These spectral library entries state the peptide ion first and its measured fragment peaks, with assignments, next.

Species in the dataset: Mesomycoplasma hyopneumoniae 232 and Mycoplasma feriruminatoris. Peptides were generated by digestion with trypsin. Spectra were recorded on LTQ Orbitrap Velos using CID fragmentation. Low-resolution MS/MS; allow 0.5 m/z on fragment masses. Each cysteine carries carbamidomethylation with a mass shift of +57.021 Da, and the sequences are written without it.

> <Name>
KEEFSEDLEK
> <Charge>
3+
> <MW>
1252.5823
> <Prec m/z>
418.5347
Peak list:
129.15 <53> = y1-H2O
142.09 <89>
147.07 <95> = y1
159.13 <47>
187.11 <94>
199.09 <96>
215.15 <138>
217.05 <41>
233.26 <46>
243.37 <53>
245.24 <71>
252.66 <74> = y4²⁺
253.65 <52>
258.17 <86> = b2
276.22 <111> = y2
288.33 <209>
297.21 <152>
302.38 <67>
306.22 <76>
311.23 <273> = b5²⁺
317.33 <90> = y5²⁺
342.87 <122>
344.18 <258>
351.75 <195> = y6-H2O²⁺
352.70 <128>
353.34 <69>
358.17 <101>
360.74 <396> = y6²⁺
361.92 <58>
366.83 <458> = b6-H2O²⁺
375.75 <93> = b6²⁺
387.24 <221> = b3
388.31 <53> = b3 isotope
389.29 <256> = y3
424.59 <62>
433.49 <41>
434.47 <52> = y7²⁺
477.28 <46>
490.02 <65>
504.33 <999> = y4
505.33 <163> = y4 isotope
507.34 <87>
516.38 <76> = b4-H2O
517.36 <47>
534.32 <639> = b4
535.33 <148> = b4 isotope
536.83 <64>
545.52 <114> = b9-H2O²⁺
554.19 <75>
554.87 <79>
563.40 <51> = y9²⁺
593.36 <68>
603.40 <159>
615.39 <99> = y5-H2O
621.35 <226> = b5
622.39 <727>
623.47 <42>
633.37 <560> = y5
634.41 <73> = y5 isotope
702.47 <51>
720.43 <136> = y6
723.44 <352>
733.46 <117>
750.43 <85> = b6
//
Certainty: 99%

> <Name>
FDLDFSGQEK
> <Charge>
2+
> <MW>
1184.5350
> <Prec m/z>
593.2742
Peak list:
217.04 <164>
229.04 <47>
235.05 <151> = a2
263.07 <388> = b2
276.23 <44> = y2
376.19 <108> = b3
401.16 <63>
444.31 <45> = y4-NH3
461.24 <351> = y4
462.28 <184>
472.26 <134>
473.20 <184> = b4-H2O
474.33 <37> = b4-H2O isotope
478.14 <39>
491.19 <376> = b4
492.24 <57> = b4 isotope
524.98 <88>
542.00 <35>
543.03 <43>
547.44 <40>
548.29 <747> = y5
549.26 <166> = y5 isotope
552.68 <40>
553.63 <41>
557.33 <157>
558.07 <36>
559.17 <53>
560.30 <58>
563.24 <446>
564.31 <43>
610.40 <47>
620.35 <50> = b5-H2O
638.30 <207> = b5
639.31 <61> = b5 isotope
672.64 <37>
677.38 <35> = y6-H2O
678.39 <45> = y6-NH3
691.46 <63>
695.35 <993> = y6
696.36 <273> = y6 isotope
707.30 <46> = b6-H2O
708.45 <41>
713.30 <178>
714.39 <91>
725.27 <90> = b6
736.14 <39>
749.60 <41>
754.73 <131>
774.63 <43>
782.06 <51>
784.13 <129>
784.98 <39>
792.43 <42> = y7-H2O
793.63 <47>
810.37 <999> = y7
811.38 <303> = y7 isotope
905.48 <54> = y8-H2O
906.47 <50>
910.53 <45> = b8
923.54 <868> = y8
924.43 <340> = y8 isotope
1012.56 <43>
1038.47 <125> = y9
1039.42 <85>
//
Certainty: 99%

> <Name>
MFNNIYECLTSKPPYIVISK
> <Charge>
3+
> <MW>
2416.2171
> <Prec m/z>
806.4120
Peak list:
251.12 <35> = a2
279.04 <30> = b2
342.28 <14>
347.23 <17>
458.98 <35> = y8²⁺
462.27 <18>
473.21 <14>
490.32 <33>
507.24 <19>
510.24 <19>
575.35 <21>
586.36 <17>
592.37 <22>
593.27 <13>
603.31 <37> = b5-NH3
617.17 <32>
620.40 <64> = b5
621.34 <28> = b5 isotope
673.76 <14>
702.73 <30>
740.16 <21>
751.62 <27> = b12²⁺
753.79 <84> = y13²⁺
754.74 <31>
762.46 <16>
763.26 <70>
766.35 <47> = b6-NH3
770.49 <19>
774.14 <21>
776.72 <21>
818.24 <26> = y14²⁺
819.49 <32> = y7
881.57 <29>
882.65 <17>
883.61 <19>
890.71 <40>
897.19 <14>
898.67 <16>
899.79 <999> = y15²⁺
900.66 <386>
916.61 <181> = y8
917.62 <92> = y8 isotope
918.67 <27>
922.01 <14>
956.33 <227> = y16²⁺
957.22 <99>
965.40 <15>
1005.43 <40>
1013.35 <198> = y17²⁺
1014.14 <72>
1044.69 <14>
1061.48 <42>
1062.11 <36>
1062.92 <58>
1070.42 <657> = y18²⁺
1071.29 <469>
1072.19 <21>
1075.66 <16>
1131.87 <30> = y10
1135.44 <48>
1144.03 <120> = y19²⁺
1144.79 <107>
1149.05 <33>
1149.84 <40>
//
Certainty: 99%

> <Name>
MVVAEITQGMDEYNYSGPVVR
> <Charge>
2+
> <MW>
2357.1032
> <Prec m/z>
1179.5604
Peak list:
470.41 <160> = y4
512.39 <51> = b5-H2O
527.35 <222> = y5
528.50 <103> = y5 isotope
530.35 <86> = b5
613.29 <67>
614.51 <427> = y6
615.44 <109> = y6 isotope
643.52 <93> = b6
741.56 <53>
744.45 <68> = b7
777.50 <389> = y7
778.57 <107> = y7 isotope
872.55 <83> = b8
891.57 <547> = y8
892.63 <214> = y8 isotope
929.56 <92> = b9
930.65 <72>
1054.66 <491> = y9
1055.74 <131> = y9 isotope
1060.63 <95> = b10
1096.78 <49>
1183.69 <71> = y10
1184.70 <79>
1281.77 <51> = y11-NH3
1298.69 <509> = y11
1299.66 <331> = y11 isotope
1304.76 <240> = b12
1305.69 <79> = b12 isotope
1429.81 <208> = y12
1430.75 <152> = y12 isotope
1467.85 <229> = b13
1468.83 <217>
1469.69 <103>
1470.76 <52>
1486.86 <999> = y13
1487.71 <900> = y13 isotope
1488.77 <49>
1581.76 <169> = b14
1582.81 <88> = b14 isotope
1597.73 <143>
1598.88 <68>
1614.89 <224> = y14
1615.90 <172> = y14 isotope
1697.86 <53> = y15-H2O
1698.87 <55>
1699.94 <56>
1715.98 <437> = y15
1716.95 <356> = y15 isotope
1717.94 <75>
1727.85 <100> = b15-NH3
1744.87 <325> = b15
1745.95 <318> = b15 isotope
1746.85 <70>
1814.97 <51> = b16-NH3
1815.86 <76>
1828.95 <89> = y16
1830.11 <80> = y16 isotope
1831.27 <54>
1832.06 <190> = b16
1832.91 <214> = b16 isotope
1889.00 <161> = b17
1890.00 <109> = b17 isotope
1959.03 <82>
//
Certainty: 99%

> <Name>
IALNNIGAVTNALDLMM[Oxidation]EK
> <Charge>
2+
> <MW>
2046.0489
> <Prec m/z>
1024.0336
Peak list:
423.21 <54> = y3
481.38 <38>
492.34 <69>
509.30 <108> = b5-NH3
526.32 <101> = b5
549.30 <35>
554.24 <81> = y4
577.48 <41>
594.46 <69>
603.48 <53>
605.39 <43>
620.34 <56>
622.37 <109> = b6-NH3
639.51 <86> = b6
662.42 <35>
667.35 <106> = y5
718.40 <64>
719.44 <50>
733.41 <48>
736.46 <57>
750.46 <98> = b8-NH3
782.39 <219> = y6
783.46 <56> = y6 isotope
831.46 <44>
832.59 <41>
849.66 <119> = b9-NH3
866.55 <80> = b9
895.51 <138> = y7
902.57 <47>
905.09 <35>
966.45 <176> = y8
967.63 <66>
983.44 <48>
992.45 <49>
1080.59 <206> = y9
1081.61 <65>
1117.70 <92>
1118.67 <52>
1135.72 <38> = b12-NH3
1152.79 <61> = b12
1181.65 <820> = y10
1182.64 <287> = y10 isotope
1216.61 <43>
1248.73 <42> = b13-NH3
1265.80 <71> = b13
1266.83 <39> = b13 isotope
1280.72 <377> = y11
1281.72 <130> = y11 isotope
1288.07 <35>
1344.78 <116>
1345.83 <38>
1351.74 <130> = y12
1352.86 <66>
1380.62 <43>
1390.91 <47>
1391.86 <51>
1408.81 <999> = y13
1409.81 <406> = y13 isotope
1493.92 <41> = b15
1521.84 <118> = y14
1522.86 <65> = y14 isotope
1624.92 <43> = b16
1625.97 <48> = b16 isotope
1635.99 <62> = y15
//
Certainty: 95%